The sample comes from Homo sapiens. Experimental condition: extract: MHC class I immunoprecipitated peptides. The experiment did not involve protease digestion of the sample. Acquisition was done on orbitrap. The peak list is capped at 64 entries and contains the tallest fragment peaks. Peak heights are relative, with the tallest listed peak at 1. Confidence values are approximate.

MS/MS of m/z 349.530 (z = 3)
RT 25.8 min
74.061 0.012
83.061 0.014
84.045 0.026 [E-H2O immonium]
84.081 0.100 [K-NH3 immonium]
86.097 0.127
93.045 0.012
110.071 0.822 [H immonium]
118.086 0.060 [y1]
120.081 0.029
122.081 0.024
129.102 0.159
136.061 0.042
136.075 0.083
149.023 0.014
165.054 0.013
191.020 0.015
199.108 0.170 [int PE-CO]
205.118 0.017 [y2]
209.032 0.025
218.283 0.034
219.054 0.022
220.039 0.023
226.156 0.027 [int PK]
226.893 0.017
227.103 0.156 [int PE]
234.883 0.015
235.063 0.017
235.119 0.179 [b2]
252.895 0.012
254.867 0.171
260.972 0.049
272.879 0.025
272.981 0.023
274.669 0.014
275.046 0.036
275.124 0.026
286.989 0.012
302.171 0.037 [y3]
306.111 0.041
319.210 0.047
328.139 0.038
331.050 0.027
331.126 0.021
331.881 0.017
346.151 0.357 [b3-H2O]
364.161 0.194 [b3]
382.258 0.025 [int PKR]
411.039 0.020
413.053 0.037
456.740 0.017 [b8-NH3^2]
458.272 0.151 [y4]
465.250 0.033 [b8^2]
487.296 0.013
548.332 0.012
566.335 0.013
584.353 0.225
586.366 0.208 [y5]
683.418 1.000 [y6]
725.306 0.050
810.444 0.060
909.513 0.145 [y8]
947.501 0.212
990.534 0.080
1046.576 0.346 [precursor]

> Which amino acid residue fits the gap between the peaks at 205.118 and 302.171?
The peaks are 97.053 apart, matching proline (P) with residue mass 97.053.

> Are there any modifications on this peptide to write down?
No, none to report.

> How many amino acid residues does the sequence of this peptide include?
9 amino acid residues.

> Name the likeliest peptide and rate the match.
HPEPKRPSV 0.99